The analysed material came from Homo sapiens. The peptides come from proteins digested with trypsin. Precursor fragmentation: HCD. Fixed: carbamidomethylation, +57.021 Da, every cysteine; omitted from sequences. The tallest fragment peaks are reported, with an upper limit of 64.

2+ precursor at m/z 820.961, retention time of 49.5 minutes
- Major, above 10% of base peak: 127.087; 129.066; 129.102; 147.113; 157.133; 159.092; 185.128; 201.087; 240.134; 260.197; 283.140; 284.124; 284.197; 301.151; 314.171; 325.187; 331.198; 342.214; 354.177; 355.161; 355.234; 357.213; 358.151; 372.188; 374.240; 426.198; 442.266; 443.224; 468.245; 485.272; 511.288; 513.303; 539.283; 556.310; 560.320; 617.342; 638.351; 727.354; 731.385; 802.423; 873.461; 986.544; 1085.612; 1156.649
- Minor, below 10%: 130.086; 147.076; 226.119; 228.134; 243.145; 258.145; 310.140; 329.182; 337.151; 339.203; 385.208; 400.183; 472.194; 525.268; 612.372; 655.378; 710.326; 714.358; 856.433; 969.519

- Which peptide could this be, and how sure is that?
  LAEK[Carbamyl]AVLAANGWNLK (0.95) or [Carbamyl]-LAEKAVLAANGWNLK (0.05)
Localization is not certain.

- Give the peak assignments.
  147.113: y1, 260.197: y2, 374.240: y3, 560.320: y4, 617.342: y5, 731.385: y6, 802.423: y7, 873.461: y8, 986.544: y9, 1085.612: y10, 1156.649: y11, 185.128: b2, 314.171: b3, 485.272: b4, 556.310: b5, 655.378: b6, 129.102: y1-H2O, 130.086: y1-NH3, 357.213: y3-NH3, 714.358: y6-NH3, 856.433: y8-NH3, 969.519: y9-NH3, 468.245: b4-NH3, 539.283: b5-NH3, 638.351: b6-NH3, 157.133: a2, 201.087: internal AE, 228.134: internal NL, 243.145: internal K[Carbamyl]A, 283.140: internal EK[Carbamyl]-H2O, 284.197: internal AVL, 301.151: internal EK[Carbamyl], 342.214: internal K[Carbamyl]AV, 354.177: internal AEK[Carbamyl]-H2O, 355.234: internal AVLA, 358.151: internal NGW, 372.188: internal AEK[Carbamyl], 443.224: internal AEK[Carbamyl]A, 472.194: internal NGWN, 159.092: W immonium

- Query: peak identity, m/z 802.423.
  m/z 802.423 represents y7, namely the last 7 residues (ANGWNLK), charge 1+.

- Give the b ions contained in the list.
  b2, b3, b4, b5 and b6.